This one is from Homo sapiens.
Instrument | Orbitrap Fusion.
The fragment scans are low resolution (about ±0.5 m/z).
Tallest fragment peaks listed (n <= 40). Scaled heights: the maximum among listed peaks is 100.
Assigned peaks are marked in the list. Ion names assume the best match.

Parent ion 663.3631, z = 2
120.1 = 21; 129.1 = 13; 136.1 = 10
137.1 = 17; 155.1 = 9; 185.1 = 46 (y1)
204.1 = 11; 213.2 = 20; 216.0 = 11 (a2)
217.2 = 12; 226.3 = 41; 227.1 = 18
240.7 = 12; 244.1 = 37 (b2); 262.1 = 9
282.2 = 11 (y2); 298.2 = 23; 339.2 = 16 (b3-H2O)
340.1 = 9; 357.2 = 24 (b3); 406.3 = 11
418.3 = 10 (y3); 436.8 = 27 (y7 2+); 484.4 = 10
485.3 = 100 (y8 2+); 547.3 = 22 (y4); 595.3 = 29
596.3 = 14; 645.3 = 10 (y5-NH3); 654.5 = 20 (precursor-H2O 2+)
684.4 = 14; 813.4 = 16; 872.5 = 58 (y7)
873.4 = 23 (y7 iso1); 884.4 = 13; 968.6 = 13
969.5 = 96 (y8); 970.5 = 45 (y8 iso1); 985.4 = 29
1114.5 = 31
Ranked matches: {"QDLPPLDEK[+8.0142]PR[+10.0083]": 0.99}
Mods: a heavy SILAC label on K9 and a heavy SILAC label on R11
Formula: C45[13C]12H94N10[15N]6O19
Theoretical neutral mass: 1324.7106 Da
Mass error: +0.8 ppm
Explained intensity: 58%
Protein match: Heat shock 70 kDa protein 4L (HSPA4L, O95757)
Location: 186-196
Taxon: Homo sapiens
Precursor neutral mass: 1324.712 Da
Residues whose order the peaks leave open: Q1-D2, P5-D7